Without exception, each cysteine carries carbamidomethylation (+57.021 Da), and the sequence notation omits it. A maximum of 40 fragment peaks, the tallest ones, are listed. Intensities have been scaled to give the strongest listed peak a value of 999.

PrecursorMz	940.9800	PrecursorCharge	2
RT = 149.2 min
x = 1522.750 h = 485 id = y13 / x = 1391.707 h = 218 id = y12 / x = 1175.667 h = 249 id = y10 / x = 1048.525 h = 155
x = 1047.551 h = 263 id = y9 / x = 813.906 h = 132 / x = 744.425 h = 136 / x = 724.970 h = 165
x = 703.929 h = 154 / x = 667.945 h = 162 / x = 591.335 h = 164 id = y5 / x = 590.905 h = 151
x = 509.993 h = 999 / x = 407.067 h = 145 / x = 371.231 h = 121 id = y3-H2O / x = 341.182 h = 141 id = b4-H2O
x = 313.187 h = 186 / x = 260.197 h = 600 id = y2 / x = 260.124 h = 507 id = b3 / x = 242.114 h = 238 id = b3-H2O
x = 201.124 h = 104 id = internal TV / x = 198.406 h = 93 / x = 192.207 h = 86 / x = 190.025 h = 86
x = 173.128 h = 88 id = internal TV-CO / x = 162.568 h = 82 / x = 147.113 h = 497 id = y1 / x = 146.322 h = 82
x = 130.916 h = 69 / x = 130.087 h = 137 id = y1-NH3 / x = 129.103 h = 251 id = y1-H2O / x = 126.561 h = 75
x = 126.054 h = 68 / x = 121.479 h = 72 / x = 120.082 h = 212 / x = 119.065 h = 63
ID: TGTVMDTKVDELTTEIK [0.99]
Modified residues: none; Precursor error: +0.3 ppm; Intensity explained: 55%; Bonds covered: 8 of 16; Measured neutral mass: 1879.945 Da; Residues whose order the peaks leave open: T1-T3, D6-T7, V9-L12, T13-E15

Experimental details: The biological source of the sample is Homo sapiens. Experimental condition: strain: HEK293T; material: cells; method: Q Exactive, data-dependent MS/MS. The digesting enzyme was trypsin. The data were collected using HCD fragmentation.